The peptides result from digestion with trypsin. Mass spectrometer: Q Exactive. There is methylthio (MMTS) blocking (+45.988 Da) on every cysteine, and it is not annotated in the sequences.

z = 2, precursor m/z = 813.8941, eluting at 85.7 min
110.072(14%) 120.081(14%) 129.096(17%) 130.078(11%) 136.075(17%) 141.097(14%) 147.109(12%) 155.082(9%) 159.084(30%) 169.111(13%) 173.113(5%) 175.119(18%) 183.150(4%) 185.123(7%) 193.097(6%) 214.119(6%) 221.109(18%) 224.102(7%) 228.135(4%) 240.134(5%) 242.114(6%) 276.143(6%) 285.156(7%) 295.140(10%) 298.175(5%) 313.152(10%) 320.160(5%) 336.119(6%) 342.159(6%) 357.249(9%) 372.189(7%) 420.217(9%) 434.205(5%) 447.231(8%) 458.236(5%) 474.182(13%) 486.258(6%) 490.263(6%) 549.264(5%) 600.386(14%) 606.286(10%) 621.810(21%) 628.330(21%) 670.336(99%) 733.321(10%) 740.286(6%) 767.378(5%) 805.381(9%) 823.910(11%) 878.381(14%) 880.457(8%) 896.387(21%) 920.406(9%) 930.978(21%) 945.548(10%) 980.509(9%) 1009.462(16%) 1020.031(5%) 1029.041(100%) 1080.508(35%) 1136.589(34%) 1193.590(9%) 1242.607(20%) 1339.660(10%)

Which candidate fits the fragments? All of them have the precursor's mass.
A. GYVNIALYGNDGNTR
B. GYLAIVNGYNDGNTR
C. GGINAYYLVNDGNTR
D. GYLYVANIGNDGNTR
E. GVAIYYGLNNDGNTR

Answer: A (GYVNIALYGNDGNTR). The number of matched b and y ions is 9 for A, 3 for B, 3 for C, 3 for D and 3 for E.

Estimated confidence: confident
Peak identities:
* 175.119 = y1 +R
* 447.231 = y4 +GNT
* 733.321 = y7 +GND
* 896.387 = y8 +Y
* 1009.462 = y9 +L
* 1080.508 = y10 +A
* 1193.590 = y11 +I
* 320.160 = b3 +GYV
* 434.205 = b4 +N
* 878.381 = y8-H2O
* 193.097 = a2
* 805.381 = precursor-NH3^2+
* 136.075 = Imm-Y